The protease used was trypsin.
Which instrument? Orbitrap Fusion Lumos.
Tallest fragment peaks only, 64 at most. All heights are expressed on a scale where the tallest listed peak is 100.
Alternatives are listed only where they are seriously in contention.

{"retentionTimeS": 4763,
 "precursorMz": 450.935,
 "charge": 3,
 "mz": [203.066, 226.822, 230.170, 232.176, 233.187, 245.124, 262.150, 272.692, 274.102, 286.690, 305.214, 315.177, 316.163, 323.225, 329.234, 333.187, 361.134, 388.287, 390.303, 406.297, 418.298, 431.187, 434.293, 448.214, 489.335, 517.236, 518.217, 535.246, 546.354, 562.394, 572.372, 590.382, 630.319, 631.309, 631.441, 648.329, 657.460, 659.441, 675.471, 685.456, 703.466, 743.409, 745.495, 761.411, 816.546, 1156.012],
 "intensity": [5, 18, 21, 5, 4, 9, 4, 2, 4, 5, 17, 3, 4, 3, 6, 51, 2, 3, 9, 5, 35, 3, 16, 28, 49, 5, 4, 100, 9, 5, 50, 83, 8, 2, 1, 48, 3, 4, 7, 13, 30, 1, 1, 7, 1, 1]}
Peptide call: (tmtpro)-LATLLSDASR - very strong
Chemical formula: C52[13C]7H104N14[15N]2O19
Share of listed intensity explained: 84%
Backbone bonds with an ion: 8 of 9
Order not fixed by the main ion series: S9-R10
Labelled peaks:
203.066 → int. SD
245.124 → y2-NH3
262.150 → y2
274.102 → int. SDA
305.214 → whole tag
315.177 → y3-H2O
316.163 → y3-NH3
333.187 → y3
361.134 → int. SDAS
390.303 → a1
418.298 → b1
431.187 → y4-NH3
448.214 → y4
489.335 → b2
517.236 → y5-H2O
518.217 → y5-NH3
535.246 → y5
572.372 → b3-H2O
590.382 → b3
630.319 → y6-H2O
631.309 → y6-NH3
648.329 → y6
675.471 → a4
685.456 → b4-H2O
703.466 → b4
743.409 → y7-H2O
761.411 → y7
816.546 → b5